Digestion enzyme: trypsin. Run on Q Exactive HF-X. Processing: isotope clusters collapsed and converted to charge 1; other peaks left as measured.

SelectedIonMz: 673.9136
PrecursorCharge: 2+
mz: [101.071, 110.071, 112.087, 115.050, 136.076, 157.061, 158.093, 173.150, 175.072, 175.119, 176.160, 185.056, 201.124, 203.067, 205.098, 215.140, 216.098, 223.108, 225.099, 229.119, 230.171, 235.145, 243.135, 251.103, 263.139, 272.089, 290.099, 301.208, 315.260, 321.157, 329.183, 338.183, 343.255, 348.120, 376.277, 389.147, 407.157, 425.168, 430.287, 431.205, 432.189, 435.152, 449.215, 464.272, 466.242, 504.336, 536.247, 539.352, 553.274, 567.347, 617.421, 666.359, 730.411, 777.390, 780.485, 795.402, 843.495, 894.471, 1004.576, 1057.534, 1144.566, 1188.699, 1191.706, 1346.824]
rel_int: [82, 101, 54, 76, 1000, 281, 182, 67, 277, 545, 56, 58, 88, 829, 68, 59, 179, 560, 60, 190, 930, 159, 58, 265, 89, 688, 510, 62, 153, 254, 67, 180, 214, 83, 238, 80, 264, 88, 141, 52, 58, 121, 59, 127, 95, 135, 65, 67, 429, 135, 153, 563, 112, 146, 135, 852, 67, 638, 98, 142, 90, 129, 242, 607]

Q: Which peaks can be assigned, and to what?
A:
- 376.277: y_1
- 504.336: y_2
- 617.421: y_3
- 780.485: y_4
- 1004.576: y_6
- 343.255: b_1
- 430.287: b_2
- 567.347: b_3
- 730.411: b_4
- 843.495: b_5
- 315.260: a_1
- 539.352: a_3
- 1346.824: precursor
- 101.071: immonium Q
- 110.071: immonium H
- 136.076: immonium Y
- 230.171: tag ion

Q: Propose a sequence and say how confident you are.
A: [TMT6plex]-LSHYLQK[TMT6plex] [0.99]

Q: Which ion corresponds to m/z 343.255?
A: m/z 343.255: b_1, the first residue (L), charge 1+.

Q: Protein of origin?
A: CTP synthase 1 (CTPS1, P17812), residues 551 to 557.

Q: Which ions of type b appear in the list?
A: b1, b2, b3, b4 and b5.